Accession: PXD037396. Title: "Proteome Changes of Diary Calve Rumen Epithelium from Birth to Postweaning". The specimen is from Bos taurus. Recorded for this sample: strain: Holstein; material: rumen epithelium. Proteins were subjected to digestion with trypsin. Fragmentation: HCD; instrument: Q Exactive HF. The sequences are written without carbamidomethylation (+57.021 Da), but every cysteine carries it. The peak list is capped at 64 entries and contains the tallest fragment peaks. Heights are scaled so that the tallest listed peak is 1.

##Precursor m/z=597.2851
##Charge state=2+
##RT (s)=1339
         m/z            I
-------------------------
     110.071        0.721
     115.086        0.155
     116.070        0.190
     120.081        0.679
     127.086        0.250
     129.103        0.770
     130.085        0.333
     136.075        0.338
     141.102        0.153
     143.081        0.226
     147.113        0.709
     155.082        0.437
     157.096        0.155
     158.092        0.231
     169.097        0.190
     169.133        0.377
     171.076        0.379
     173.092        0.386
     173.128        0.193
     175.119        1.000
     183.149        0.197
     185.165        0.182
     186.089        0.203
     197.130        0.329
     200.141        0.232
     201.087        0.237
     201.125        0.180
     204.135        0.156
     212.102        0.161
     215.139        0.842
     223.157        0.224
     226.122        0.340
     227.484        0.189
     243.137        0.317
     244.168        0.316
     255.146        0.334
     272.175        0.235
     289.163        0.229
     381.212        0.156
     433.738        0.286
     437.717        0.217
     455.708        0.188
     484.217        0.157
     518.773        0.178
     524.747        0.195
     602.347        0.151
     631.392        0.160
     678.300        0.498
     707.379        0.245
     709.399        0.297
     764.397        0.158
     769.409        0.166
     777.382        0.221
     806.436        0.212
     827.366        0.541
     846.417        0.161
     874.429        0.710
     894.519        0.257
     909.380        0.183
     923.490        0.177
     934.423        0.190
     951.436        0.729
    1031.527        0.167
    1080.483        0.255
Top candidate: LEDEGEQFVK
Match probability: 90%
Modified residues: none; Monoisotopic mass: 1192.5612 Da; Precursor mass error: -4.6 ppm; Intensity explained: 26%; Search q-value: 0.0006; From protein: Sterol carrier protein 2 (SCP2, P07857); Location: 440-449; Precursor neutral mass: 1192.556 Da; Order not shown by the fragments: D3-E4, G5-V9
Ions assigned:
| m/z | ion |
|---|---|
| 120.081 | imm(F) |
| 129.103 | y1-H2O |
| 130.085 | y1-NH3 |
| 147.113 | y1 |
| 215.139 | a2 |
| 243.137 | b2 |
| 707.379 | y6 |
| 934.423 | y8-NH3 |
| 951.436 | y8 |
| 1080.483 | y9 |